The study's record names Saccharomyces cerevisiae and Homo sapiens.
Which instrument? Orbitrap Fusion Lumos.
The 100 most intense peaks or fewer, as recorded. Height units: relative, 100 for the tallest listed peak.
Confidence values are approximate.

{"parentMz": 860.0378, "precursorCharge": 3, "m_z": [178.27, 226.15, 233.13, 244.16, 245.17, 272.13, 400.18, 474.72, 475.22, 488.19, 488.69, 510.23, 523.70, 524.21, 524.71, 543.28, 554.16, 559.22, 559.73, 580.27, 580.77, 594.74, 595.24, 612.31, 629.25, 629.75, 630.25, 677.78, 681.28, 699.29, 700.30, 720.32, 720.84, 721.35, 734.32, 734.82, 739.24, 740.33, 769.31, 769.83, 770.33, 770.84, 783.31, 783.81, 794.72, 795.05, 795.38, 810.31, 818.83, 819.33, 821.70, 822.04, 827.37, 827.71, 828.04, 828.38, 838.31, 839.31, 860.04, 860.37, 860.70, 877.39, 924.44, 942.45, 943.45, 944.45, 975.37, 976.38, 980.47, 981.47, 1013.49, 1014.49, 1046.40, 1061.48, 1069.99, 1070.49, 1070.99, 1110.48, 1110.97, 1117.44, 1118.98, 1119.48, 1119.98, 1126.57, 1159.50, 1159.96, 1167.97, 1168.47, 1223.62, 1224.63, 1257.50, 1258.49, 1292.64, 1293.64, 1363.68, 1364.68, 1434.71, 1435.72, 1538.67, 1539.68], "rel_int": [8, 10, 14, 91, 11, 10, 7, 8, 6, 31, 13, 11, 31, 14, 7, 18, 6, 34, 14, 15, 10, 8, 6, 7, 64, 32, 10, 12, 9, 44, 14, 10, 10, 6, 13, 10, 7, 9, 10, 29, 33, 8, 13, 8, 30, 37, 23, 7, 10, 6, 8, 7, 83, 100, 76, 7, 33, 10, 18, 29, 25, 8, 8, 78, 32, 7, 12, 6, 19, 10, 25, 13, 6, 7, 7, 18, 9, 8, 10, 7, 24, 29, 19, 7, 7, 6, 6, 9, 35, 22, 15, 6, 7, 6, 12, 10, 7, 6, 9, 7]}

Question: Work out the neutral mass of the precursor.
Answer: That works out to 2577.092 Da: (m/z − 1.00728) × 3.

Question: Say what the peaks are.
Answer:
- y2 +PK, 244.16
- y5 +PSD, 543.28
- y9, 942.45
- y10 +A, 1013.49
- y11 +L, 1126.57
- y12 +P, 1223.62
- y12^2, 612.31
- y21^2, 1070.49
- b2 +RD, 272.13
- b4 +S(+79.97)D, 554.16
- b6 +NA, 739.24
- b7 +V, 838.31
- b8 +H, 975.37
- b8^2, 488.19
- b9 +A, 1046.40
- b9^2, 523.70
- b10 +A, 1117.44
- b10^2, 559.22
- b11^2 +A, 594.74
- b14^2 +S(+79.97)PL, 783.31
- b15^2 +A, 818.83
- b22^2, 1167.97
- y2-H2O, 226.15
- y9-H2O, 924.44
- y13-H3PO4, 1292.64
- y14-H3PO4, 1363.68
- y15-H3PO4, 1434.71
- b7-H3PO4, 740.33
- b8-H3PO4, 877.39
- b9-H3PO4^2, 474.72
- b10-H3PO4^2, 510.23
- b12-H3PO4, 1257.50
- b12-H3PO4^2, 629.25
- b13-H3PO4^2, 677.78
- b14-H3PO4^2, 734.32
- b15-H3PO4, 1538.67
- b15-H3PO4^2, 769.83
- b15-NH3^2, 810.31
- b22-H3PO4^2, 1118.98
- precursor-H3PO4^3, 827.37
- precursor^3, 860.04
- internal-DNAV, 400.18
- y2 13C, 245.17
- b9-H3PO4^2 13C, 475.22
- b8^2 13C, 488.69
- b9^2 13C, 524.21
- b9^2 13C2, 524.71
- b10^2 13C, 559.73
- b11^2 13C, 595.24
- b12-H3PO4^2 13C, 629.75
- b12-H3PO4^2 13C2, 630.25
- b14-H3PO4^2 13C, 734.82
- b15-H3PO4^2 13C, 770.33
- b15-H3PO4^2 13C2, 770.84
- b14^2 13C, 783.81
- b15^2 13C, 819.33
- precursor-H3PO4^3 13C, 827.71
- precursor-H3PO4^3 13C2, 828.04
- precursor-H3PO4^3 13C3, 828.38
- b7 13C, 839.31
- precursor^3 13C, 860.37
- precursor^3 13C2, 860.70
- y9 13C, 943.45
- y9 13C2, 944.45
- b8 13C, 976.38
- y10 13C, 1014.49
- y21^2 13C, 1070.99
- b22-H3PO4^2 13C, 1119.48
- b22-H3PO4^2 13C2, 1119.98
- b22^2 13C, 1168.47
- y12 13C, 1224.63
- b12-H3PO4 13C, 1258.49
- y13-H3PO4 13C, 1293.64
- y14-H3PO4 13C, 1364.68
- y15-H3PO4 13C, 1435.72
- b15-H3PO4 13C, 1539.68

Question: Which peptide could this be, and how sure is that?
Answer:
* RDS(+79.97)DNAVHAAAS(+79.97)PLAPSNTPSDPK, probability 99%

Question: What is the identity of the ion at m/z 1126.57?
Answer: Identity of m/z 1126.57: y11 - the last 11 residues (LAPSNTPSDPK), charge 1+.

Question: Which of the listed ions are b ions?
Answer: b2, b4, b6, b7, b8, b9, b10, b11, b14, b15 and b22.

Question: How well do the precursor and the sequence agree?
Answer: m/z calculated: 860.0372. Resulting error: +0.7 ppm.

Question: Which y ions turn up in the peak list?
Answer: y2, y5, y9, y10, y11, y12 and y21.